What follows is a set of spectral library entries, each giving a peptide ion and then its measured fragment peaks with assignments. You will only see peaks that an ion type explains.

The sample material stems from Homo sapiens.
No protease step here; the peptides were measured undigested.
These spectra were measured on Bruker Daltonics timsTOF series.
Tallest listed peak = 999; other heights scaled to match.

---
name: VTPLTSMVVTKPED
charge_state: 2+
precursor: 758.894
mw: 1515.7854
mz_array: [360.140,488.228,589.273,629.326,688.345,709.362,730.381,787.411,811.437,829.447,918.451,928.510,1005.486,1029.560,1106.529,1298.661,1316.673]
intensity_array: [63,61,86,85,193,98,56,187,35,123,65,58,151,28,142,97,999]
ann: ["y3","y4","y5","PLTSMV internal","y6","y13++","b7","y7","b8-H2O","b8","y8","b9","y9","b10","y10","y12-H2O","y12"]
Confidence: 99%

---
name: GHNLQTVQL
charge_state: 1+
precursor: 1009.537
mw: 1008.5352
mz_array: [309.124,356.191,422.211,457.234,550.268,633.306,651.317,701.422,722.386,732.372,750.386,797.435,860.426,878.440,991.518,992.518]
intensity_array: [140,64,331,65,562,245,585,70,98,820,999,63,71,692,90,489]
ann: ["b3","NLQ internal","b4","NLQT internal","b5","b6-H2O","b6","y6","a7","b7-H2O","b7","y7-H2O","b8-H2O","b8","precursor-H2O","precursor-NH3"]
Confidence: 99%